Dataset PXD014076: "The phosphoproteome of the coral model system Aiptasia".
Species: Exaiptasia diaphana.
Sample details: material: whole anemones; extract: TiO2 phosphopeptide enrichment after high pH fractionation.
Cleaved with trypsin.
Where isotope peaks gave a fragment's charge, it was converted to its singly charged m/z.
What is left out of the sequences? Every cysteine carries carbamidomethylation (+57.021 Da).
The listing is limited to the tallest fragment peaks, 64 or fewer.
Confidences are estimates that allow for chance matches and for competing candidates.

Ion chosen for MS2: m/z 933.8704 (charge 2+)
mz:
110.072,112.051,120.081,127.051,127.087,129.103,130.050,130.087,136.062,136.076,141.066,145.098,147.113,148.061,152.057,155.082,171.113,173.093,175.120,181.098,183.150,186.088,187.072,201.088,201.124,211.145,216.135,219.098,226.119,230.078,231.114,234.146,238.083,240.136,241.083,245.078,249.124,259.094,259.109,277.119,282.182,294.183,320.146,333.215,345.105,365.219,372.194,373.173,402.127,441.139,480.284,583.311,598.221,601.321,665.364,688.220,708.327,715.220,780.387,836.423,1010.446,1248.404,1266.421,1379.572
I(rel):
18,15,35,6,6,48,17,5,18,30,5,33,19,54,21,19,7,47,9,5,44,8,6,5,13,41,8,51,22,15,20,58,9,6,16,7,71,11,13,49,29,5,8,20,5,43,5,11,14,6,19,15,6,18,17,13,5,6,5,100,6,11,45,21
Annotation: 147.113 y1 +K, 234.146 y2 +S, 333.215 y3 +V, 480.284 y4 +F, 665.364 y6 +GQ, 780.387 y7 +D, 1010.446 y9 +DD, 277.119 b2 +EF, 129.103 y1-H2O, 130.087 y1-NH3, 216.135 y2-H2O, 1379.572 y13-H3PO4, 259.109 b2-H2O, 372.194 b3-H2O, 249.124 a2, 120.081 Imm-F
Call: EFIGQS[Phospho]DDDDGQFVSK
Posterior probability: 0.99
Lower-ranked matches: none found
PTMs: phosphorylation on S6 | Monoisotopic mass: 1865.7357 Da | Error: -5.0 ppm | Intensity explained: 30% | From protein: Uncharacterized protein (A0A913Y1G8) | Protein positions: 138-153 | Organism: Exaiptasia diaphana